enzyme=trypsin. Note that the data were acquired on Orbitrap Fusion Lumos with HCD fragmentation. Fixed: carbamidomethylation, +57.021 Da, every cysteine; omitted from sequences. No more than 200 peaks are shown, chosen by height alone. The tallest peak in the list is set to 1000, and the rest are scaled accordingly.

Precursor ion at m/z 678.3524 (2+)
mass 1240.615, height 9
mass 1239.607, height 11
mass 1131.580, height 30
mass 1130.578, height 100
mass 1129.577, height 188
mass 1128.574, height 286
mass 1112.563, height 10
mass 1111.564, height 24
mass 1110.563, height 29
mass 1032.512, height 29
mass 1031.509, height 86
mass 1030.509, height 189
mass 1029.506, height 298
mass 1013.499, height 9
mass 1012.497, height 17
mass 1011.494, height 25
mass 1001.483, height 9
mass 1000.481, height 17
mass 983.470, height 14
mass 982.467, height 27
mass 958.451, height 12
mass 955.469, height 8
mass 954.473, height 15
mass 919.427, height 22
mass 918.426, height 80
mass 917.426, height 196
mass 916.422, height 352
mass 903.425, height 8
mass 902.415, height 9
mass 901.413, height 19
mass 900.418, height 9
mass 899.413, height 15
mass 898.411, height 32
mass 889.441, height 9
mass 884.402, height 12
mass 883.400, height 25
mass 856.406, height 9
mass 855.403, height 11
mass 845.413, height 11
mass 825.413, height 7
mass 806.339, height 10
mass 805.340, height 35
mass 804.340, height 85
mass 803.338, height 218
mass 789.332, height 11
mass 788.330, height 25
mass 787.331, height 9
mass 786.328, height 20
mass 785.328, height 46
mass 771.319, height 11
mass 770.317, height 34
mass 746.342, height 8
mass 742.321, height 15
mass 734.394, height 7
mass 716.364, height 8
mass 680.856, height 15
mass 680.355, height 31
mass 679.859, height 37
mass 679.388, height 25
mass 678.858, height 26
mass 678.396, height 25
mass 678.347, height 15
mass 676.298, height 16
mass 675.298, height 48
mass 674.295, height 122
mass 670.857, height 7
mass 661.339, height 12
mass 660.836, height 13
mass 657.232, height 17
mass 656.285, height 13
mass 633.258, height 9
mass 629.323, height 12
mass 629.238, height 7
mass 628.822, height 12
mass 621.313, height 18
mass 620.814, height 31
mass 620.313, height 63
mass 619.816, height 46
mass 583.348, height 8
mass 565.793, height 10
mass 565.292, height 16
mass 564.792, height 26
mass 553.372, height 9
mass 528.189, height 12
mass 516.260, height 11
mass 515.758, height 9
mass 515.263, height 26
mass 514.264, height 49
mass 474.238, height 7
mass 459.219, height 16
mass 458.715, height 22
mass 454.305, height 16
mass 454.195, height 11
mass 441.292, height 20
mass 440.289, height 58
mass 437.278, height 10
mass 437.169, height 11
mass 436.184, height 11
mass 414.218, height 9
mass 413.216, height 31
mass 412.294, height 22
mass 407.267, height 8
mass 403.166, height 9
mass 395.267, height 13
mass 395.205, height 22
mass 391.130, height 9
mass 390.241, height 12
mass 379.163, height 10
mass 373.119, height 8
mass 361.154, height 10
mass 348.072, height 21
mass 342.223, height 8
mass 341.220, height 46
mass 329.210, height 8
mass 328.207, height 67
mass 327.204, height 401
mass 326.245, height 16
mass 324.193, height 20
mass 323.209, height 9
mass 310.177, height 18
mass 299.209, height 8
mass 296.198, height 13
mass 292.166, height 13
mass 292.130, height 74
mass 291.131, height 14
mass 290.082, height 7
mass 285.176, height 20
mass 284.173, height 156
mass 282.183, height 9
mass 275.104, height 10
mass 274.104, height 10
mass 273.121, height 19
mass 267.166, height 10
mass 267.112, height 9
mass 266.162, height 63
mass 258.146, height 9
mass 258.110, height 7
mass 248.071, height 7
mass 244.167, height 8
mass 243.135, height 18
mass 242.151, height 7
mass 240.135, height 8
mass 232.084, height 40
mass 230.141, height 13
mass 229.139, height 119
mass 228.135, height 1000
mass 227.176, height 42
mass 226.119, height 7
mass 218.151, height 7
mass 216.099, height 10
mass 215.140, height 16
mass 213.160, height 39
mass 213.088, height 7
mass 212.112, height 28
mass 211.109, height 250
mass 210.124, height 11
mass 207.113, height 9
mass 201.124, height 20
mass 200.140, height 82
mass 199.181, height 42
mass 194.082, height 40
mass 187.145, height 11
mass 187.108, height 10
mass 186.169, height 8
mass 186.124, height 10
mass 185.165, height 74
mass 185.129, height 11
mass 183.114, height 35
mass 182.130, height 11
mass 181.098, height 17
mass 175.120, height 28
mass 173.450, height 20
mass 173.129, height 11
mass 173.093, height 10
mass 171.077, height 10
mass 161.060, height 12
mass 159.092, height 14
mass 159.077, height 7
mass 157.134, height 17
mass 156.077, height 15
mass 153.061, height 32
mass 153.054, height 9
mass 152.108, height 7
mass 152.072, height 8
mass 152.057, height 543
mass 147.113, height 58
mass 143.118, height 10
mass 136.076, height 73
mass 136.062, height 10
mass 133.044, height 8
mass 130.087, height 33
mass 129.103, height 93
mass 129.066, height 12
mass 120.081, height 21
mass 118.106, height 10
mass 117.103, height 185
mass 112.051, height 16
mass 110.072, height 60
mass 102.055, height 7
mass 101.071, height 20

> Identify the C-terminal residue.
K, that is, lysine.

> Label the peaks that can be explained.
101.071 = Imm-Q; 102.055 = Imm-E; 110.072 = Imm-H; 129.103 = y1-H2O; 130.087 = y1-NH3; 133.044 = Imm-C(cam); 147.113 = y1; 185.165 = int. VI-CO; 186.169 = int. VI-CO 13C; 199.181 = int. IL-CO; 200.140 = a2; 210.124 = b2-H2O; 211.109 = b2-NH3; 212.112 = b2-NH3 13C; 213.160 = int. VI; 215.140 = int. LE-CO; 227.176 = int. IL; 228.135 = b2; 229.139 = b2 13C; 230.141 = b2 13C2; 243.135 = int. LE; 266.162 = y2-H2O; 267.112 = int. EH; 267.166 = y2-H2O 13C; 284.173 = y2; 285.176 = y2 13C; 290.082 = int. EC; 299.209 = a3; 310.177 = b3-NH3; 326.245 = int. VIL; 327.204 = b3; 328.207 = b3 13C; 329.210 = b3 13C2; 341.220 = int. QVI; 342.223 = int. QVI 13C; 373.119 = int. ECT-H2O; 391.130 = int. ECT; 395.205 = y3-H2O; 403.166 = int. LEC; 412.294 = a4; 413.216 = y3; 414.218 = y3 13C; 440.289 = b4; 441.292 = b4 13C; 454.305 = int. QVIL; 458.715 = y7^2; 459.219 = y7^2 13C; 514.264 = y4; 515.263 = y4 13C; 528.189 = int. CTEH; 553.372 = b5; 564.792 = y9^2; 565.292 = y9^2 13C; 565.793 = y9^2 13C2; 619.816 = y10-H2O^2; 620.313 = y10-NH3^2; 620.814 = y10-NH3^2 13C; 621.313 = y10-NH3^2 13C2; 628.822 = y10^2; 629.323 = y10^2 13C; 656.285 = y5-H2O; 674.295 = y5; 675.298 = y5 13C; 676.298 = y5 13C2; 785.328 = y6-H2O; 786.328 = y6-H2O 13C; 787.331 = y6-H2O 13C2; 803.338 = y6; 804.340 = y6 13C; 805.340 = y6 13C2; 806.339 = y6 13C3; 825.413 = b7-NH3; 898.411 = y7-H2O; 899.413 = y7-H2O 13C; 900.418 = y7-H2O 13C2; 916.422 = y7; 917.426 = y7 13C; 918.426 = y7 13C2; 919.427 = y7 13C3; 1011.494 = y8-H2O; 1012.497 = y8-H2O 13C; 1013.499 = y8-H2O 13C2; 1029.506 = y8; 1030.509 = y8 13C; 1031.509 = y8 13C2; 1032.512 = y8 13C3; 1110.563 = y9-H2O; 1111.564 = y9-H2O 13C; 1112.563 = y9-H2O 13C2; 1128.574 = y9; 1129.577 = y9 13C; 1130.578 = y9 13C2; 1131.580 = y9 13C3; 1239.607 = y10-NH3; 1240.615 = y10-NH3 13C

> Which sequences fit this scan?
VQVILECTEHK (99%)

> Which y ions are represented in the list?
y1, y2, y3, y4, y5, y6, y7, y8, y9 and y10.

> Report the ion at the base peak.
The ion b2 accounts for m/z 228.135: the first 2 residues (VQ), charge 1+.

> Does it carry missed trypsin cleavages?
The peptide contains none.

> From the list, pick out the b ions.
b2, b3, b4 and b5.